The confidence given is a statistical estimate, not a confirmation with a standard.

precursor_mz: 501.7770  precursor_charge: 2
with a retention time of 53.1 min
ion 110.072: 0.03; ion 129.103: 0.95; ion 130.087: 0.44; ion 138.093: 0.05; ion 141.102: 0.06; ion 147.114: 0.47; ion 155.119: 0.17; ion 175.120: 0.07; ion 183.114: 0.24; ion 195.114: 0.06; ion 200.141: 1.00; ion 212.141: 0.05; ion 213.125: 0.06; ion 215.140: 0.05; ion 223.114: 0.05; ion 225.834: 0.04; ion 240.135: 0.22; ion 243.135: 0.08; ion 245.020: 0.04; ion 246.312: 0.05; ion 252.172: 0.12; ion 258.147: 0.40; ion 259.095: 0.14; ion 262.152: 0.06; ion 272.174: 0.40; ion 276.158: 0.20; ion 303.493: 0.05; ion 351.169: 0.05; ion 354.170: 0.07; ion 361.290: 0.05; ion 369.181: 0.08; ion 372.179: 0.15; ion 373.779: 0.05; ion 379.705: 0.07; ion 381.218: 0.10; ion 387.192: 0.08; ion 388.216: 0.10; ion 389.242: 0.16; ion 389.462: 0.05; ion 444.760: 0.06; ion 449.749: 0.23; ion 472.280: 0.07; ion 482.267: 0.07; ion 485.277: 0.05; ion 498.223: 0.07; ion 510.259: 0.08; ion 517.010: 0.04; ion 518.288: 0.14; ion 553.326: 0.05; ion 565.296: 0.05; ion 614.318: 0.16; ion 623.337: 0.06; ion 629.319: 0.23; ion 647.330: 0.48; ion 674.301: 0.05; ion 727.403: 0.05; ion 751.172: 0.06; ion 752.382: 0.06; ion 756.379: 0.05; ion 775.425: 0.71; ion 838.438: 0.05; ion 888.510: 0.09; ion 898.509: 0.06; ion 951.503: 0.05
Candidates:
1. NLKEEIEK | 99%
PTMs: none; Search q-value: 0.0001; Species: Homo sapiens; Observed mass: 1001.539 Da; Order not shown by the fragments: none
Annotated peaks: 200.141 = a2, 129.103 = y1-H2O, 775.425 = y6, 647.330 = y5, 147.114 = y1, 130.087 = y1-NH3, 258.147 = y2-H2O, 629.319 = y5-H2O, 276.158 = y2, 389.242 = y3, 614.318 = b5, 372.179 = internal-EEI, 518.288 = y4, 259.095 = internal-EE, 388.216 = y6++, 888.510 = y7, 243.135 = internal-EI, 387.192 = internal-KEE, 369.181 = internal-KEE-H2O, 354.170 = internal-EEI-H2O, 379.705 = y6-NH3++, 444.760 = y7++, 215.140 = internal-EI-CO, 485.277 = b4, 727.403 = b6, 838.438 = b7-H2O

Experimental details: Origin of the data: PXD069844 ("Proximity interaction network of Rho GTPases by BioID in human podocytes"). The origin of the sample is Homo sapiens. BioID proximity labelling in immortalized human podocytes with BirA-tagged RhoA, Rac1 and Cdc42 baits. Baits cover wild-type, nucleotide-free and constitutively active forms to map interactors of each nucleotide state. Sample conditions: material: immortalized podocytes, streptavidin pulldown; treatment: BioID bait Cdc42; genotype: nucleotide-free mutant. Digestion was done with trypsin. Instrument | Orbitrap Fusion.